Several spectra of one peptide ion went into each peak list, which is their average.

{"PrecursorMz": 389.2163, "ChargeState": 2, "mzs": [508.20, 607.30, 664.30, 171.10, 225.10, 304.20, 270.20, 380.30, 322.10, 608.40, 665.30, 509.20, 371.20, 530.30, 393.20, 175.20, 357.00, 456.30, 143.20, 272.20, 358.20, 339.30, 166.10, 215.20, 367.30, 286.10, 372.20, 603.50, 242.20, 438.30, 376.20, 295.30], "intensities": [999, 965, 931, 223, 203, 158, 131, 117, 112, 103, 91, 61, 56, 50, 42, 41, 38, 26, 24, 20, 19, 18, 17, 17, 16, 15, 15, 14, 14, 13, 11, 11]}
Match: IGVDAFR
ID confidence: secure
Competing matches: none
Modified residues: none
Calculated mass: 776.4181 Da
Explained intensity: 88%
Bond coverage: 6 of 6
From protein: Mitochondrial import inner membrane translocase subunit tim14 (pam18, Q9UT37)
Assigned peaks: a(2) = 143.20, b(2) = 171.10, y(1) = 175.20, b(3) = 270.20, y(2)-H2O or y(5)²⁺ = 304.20, y(2) = 322.10, precursor-H2O²⁺ = 380.30, y(3) = 393.20, b(5) = 456.30, y(4) = 508.20, y(4) 13C = 509.20, y(5) = 607.30, y(5) 13C = 608.40, y(6) = 664.30, y(6) 13C = 665.30

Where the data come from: Origin (species): Schizosaccharomyces pombe. Fragmentation was done with CID. The fragment scans are low resolution (about ±0.5 m/z).